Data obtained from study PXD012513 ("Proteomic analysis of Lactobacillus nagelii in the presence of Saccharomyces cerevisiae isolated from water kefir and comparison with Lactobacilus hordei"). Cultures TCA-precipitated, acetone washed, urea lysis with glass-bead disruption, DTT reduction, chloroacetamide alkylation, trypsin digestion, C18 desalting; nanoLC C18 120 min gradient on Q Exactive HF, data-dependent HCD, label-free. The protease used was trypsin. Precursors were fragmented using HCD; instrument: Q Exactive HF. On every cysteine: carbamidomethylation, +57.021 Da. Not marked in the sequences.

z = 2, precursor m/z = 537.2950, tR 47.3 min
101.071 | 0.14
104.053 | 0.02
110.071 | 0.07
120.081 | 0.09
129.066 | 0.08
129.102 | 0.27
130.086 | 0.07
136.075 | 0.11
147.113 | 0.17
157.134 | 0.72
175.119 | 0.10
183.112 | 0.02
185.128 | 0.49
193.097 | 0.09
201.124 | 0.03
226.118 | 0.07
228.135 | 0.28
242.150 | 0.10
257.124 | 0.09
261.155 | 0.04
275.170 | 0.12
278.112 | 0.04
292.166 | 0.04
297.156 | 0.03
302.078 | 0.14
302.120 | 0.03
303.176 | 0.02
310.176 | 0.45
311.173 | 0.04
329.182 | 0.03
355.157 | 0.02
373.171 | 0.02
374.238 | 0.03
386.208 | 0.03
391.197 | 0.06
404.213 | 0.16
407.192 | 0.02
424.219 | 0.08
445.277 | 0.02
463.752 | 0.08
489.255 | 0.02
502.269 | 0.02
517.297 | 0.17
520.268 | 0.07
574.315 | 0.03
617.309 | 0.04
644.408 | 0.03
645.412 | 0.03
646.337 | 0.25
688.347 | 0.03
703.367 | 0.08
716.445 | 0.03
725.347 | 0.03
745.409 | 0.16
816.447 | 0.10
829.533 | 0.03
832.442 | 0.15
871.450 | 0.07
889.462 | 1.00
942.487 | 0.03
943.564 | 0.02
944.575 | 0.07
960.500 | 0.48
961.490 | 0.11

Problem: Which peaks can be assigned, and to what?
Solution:
101.071  internal AG-CO
129.066  internal AG
129.102  y1-H2O
130.086  y1-NH3
147.113  y1
157.134  a2
185.128  b2
201.124  y2-NH3
242.150  b3
275.170  y3
311.173  b4-H2O
329.182  b4
373.171  internal GSVE
386.208  y4-H2O
404.213  y4
517.297  y5
646.337  y6
745.409  y7
832.442  y8
871.450  y9-H2O
889.462  y9
942.487  y10-H2O
960.500  y10

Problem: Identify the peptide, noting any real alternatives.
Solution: LAGSVEIEGAK
Estimated probability: 0.99